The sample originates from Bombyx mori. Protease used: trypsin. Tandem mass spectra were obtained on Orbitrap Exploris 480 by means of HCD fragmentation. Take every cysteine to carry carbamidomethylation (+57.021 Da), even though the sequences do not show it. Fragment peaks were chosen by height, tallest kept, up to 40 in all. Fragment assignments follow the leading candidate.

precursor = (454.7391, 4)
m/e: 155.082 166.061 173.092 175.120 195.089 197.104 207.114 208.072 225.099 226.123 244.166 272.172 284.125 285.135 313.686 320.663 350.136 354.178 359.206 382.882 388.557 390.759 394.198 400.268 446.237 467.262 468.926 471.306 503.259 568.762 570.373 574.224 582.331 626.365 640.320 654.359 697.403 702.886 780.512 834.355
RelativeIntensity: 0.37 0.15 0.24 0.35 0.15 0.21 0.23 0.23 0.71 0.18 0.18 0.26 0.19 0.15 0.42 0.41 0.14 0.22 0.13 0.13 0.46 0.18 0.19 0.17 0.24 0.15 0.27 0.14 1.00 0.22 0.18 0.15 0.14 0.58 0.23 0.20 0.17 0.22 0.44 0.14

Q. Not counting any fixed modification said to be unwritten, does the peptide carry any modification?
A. No, none to report.

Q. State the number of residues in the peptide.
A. 18 residues in total.

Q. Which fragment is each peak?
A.
ion	m/z
y1 +R	175.120
y2 +P	272.172
y3 +K	400.268
y4 +A	471.306
y5 +V	570.373
y7 +PI	780.512
y7++	390.759
y12++	654.359
y13++ +P	702.886
y13+++	468.926
PGE internal	284.125

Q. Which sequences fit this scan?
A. AGPGEPSDSTHPIVAKPR
Confidence: high
Not ruled out: none found
Another precursor seems to contribute: SHSFDFHGSPSR, charge 3, m/z 454.21; its peaks: b2 225.099, y3 359.206, y4 446.237, y5 503.259, b5 574.224, y6 640.320